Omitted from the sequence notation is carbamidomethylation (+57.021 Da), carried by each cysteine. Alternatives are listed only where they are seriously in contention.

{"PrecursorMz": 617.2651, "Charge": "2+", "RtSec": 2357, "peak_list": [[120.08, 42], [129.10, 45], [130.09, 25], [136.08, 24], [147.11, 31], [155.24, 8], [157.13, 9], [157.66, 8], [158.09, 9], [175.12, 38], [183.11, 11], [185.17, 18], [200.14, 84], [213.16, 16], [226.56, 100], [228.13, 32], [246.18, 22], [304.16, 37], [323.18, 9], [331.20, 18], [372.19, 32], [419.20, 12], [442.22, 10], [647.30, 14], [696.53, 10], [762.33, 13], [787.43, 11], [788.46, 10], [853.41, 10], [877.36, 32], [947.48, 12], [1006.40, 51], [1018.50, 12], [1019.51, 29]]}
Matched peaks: 175.12 [y(1)+ +R]; 304.16 [y(2)+ +E]; 419.20 [y(3)+ +D]; 647.30 [y(5)+ +ID]; 762.33 [y(6)+ +D]; 877.36 [y(7)+ +D]; 1006.40 [y(8)+ +E]; 228.13 [b(2)+ +NL]; 158.09 [y(1)-NH3+]; 200.14 [a(2)+]
Sequence: NLEDDIDDER (99%)
Molecular formula: C48H76N14O24 | Share of listed intensity explained: 38% | Bond coverage: 7 of 9 | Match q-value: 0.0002 | Neutral mass: 1232.516 Da | Order not shown by the fragments: N1-L2, I6-D7

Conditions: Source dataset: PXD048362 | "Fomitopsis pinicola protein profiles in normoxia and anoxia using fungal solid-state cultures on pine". Material from Fomitopsis pinicola was analysed. The protease used was trypsin. Acquired on Orbitrap Exploris 480.